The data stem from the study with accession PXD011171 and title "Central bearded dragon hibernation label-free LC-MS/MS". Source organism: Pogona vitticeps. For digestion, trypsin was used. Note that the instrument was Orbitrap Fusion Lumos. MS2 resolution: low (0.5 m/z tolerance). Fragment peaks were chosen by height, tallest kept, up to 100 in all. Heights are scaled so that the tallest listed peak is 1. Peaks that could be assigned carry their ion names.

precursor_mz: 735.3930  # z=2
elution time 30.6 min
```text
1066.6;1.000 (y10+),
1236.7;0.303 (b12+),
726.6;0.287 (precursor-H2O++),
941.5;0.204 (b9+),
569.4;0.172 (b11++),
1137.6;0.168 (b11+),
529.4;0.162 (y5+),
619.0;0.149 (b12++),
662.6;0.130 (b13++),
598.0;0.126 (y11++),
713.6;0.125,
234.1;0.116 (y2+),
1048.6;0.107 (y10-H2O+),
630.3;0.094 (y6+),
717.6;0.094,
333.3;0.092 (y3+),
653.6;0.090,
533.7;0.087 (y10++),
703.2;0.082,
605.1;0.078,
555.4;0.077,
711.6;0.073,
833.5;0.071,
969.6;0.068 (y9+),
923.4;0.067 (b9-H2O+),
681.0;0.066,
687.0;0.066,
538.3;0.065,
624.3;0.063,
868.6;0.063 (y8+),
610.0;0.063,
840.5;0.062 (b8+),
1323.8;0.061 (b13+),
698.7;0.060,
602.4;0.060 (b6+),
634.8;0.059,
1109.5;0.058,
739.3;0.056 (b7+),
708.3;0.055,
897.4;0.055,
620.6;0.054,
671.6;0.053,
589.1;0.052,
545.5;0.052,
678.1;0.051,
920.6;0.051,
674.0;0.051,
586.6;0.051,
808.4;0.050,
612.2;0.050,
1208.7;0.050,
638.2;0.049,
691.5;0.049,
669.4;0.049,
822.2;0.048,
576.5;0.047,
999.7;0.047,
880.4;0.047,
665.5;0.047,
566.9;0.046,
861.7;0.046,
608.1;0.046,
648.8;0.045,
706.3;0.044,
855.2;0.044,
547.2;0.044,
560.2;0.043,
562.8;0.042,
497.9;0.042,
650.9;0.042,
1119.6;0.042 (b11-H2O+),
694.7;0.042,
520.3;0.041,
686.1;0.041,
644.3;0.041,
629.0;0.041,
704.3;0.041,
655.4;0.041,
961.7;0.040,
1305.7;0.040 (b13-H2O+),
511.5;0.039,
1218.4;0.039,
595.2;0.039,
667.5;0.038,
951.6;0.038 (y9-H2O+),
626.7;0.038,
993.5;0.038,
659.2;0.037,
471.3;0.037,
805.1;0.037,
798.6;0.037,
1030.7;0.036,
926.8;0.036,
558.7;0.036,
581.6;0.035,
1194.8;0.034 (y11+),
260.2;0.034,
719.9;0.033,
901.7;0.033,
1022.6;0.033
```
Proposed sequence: SGMKPTHTTPVVSK - 0.99
Modifications: none
Formula: C63H108N18O20S
Monoisotopic mass: 1468.7708 Da
Explained intensity: 50%
Source protein: Caldesmon isoform X1 (CALD1, A0A6J0V6C4)
Protein positions: 718-731
Observed mass: 1468.771 Da